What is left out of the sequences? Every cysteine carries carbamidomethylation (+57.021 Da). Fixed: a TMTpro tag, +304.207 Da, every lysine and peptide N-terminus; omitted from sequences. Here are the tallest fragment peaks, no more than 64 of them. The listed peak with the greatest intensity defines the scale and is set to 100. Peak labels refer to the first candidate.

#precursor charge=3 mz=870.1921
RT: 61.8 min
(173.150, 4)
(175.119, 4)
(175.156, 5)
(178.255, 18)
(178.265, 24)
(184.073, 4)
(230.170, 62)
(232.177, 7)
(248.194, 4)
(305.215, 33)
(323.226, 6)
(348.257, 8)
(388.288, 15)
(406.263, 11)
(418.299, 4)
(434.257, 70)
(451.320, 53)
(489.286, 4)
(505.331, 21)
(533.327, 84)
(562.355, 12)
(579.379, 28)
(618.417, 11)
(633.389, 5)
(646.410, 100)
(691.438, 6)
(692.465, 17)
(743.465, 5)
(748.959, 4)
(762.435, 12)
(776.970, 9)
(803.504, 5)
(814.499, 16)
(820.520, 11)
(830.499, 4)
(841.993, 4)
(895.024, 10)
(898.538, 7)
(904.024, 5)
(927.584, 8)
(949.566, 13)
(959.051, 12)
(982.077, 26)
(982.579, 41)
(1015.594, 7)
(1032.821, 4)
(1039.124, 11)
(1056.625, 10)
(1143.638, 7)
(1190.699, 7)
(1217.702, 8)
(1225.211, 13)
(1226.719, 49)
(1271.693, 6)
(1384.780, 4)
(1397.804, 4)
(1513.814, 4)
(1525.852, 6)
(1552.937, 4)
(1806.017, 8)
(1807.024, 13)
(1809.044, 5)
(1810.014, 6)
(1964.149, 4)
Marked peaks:
mz,ion
305.215,whole tag
406.263,a1
434.257,b1
451.320,y1
505.331,a2
533.327,b2
562.355,y2-17
579.379,y2
618.417,a3
646.410,b3
691.438,y6^2
692.465,y3
743.465,b4
776.970,y8^2
814.499,b5
820.520,y4
830.499,b10^2
895.024,b11^2
927.584,b6
949.566,y5
959.051,b12^2
982.077,y12^2
982.579,y12^2 13C
1015.594,b13^2
1056.625,b7
1552.937,y8
Sequences that fit:
  EVLPALEGNKEQIQK	almost certain
PTMs: only the fixed ones
Elemental formula: C98[13C]21H201N23[15N]6O34
Share of listed intensity explained: 63%
Cleavages seen: 13 of 14
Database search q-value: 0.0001
Protein: Prefoldin subunit 2 (Pfdn2, O70591)
Organism: Mus musculus
Neutral mass: 2607.554 Da
Residues whose order the peaks leave open: G8-N9

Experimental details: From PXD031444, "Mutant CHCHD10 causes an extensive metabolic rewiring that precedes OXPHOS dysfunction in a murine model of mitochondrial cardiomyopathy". Source species: Mus musculus. Recorded for this sample: material: heart. Enzyme used for proteolysis: trypsin. Spectra from Orbitrap Fusion Lumos, fragmentation method HCD.